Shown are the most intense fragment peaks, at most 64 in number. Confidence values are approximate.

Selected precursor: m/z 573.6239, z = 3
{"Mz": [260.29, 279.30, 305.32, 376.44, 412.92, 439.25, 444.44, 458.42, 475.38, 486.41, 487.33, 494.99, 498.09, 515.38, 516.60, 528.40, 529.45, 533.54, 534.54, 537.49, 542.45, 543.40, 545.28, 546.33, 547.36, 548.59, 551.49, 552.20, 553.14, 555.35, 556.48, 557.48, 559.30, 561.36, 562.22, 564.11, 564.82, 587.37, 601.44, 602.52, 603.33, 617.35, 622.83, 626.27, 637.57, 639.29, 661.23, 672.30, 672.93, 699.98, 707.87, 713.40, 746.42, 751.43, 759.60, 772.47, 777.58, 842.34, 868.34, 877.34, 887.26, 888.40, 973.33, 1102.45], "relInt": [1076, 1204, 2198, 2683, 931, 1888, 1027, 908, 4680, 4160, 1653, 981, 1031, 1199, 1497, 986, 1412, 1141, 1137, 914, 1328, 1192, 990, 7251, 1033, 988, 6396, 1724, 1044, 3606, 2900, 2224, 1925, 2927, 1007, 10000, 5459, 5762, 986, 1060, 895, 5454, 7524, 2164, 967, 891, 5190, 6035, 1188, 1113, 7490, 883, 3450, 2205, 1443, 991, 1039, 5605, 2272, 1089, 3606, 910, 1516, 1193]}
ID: VPISTQSEMEAAVASAK - confident
Calculated monoisotopic mass: 1717.8557 Da
Share of listed intensity explained: 43%
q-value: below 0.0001
Protein: Probable methylmalonate-semialdehyde/malonate-semialdehyde dehydrogenase [acylating], mitochondrial (BEMITA_LOCUS11322, A0A9P0G2U4)
Residues: 64-80
Taxon: Bemisia tabaci
Residues whose order the peaks leave open: V1-Q6, A16-K17
Explained peaks: {"305.32": "y3 +SAK", "475.38": "y5 +VA", "546.33": "y6 +A", "617.35": "y7 +A", "746.42": "y8 +E", "877.34": "y9 +M", "439.25": "y9++", "626.27": "b6", "713.40": "b7 +S", "842.34": "b8 +E", "973.33": "b9 +M", "1102.45": "b10 +E", "587.37": "b11++ +A", "622.83": "b12++ +A", "672.30": "b13++ +V", "707.87": "b14++ +A", "751.43": "b15++ +S", "528.40": "y6-H2O", "412.92": "b8-H2O++"}

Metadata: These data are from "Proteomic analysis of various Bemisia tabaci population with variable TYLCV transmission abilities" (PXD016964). The specimen is from Bemisia tabaci. Whole-body proteomes of nine laboratory-reared whitefly populations from two cryptic species (MEAM1 and MED) differing in their ability to transmit Tomato yellow leaf curl virus were compared. The aim was to find insect and bacterial symbiont proteins associated with efficient virus transmission, with three biological and three technical replicates per population. Experimental condition: material: whole adult insects; medium: cotton seedlings. Proteolysis was carried out with trypsin. Note that the instrument was LTQ Orbitrap Velos. Fragment masses are of low resolution, good to about 0.5 m/z.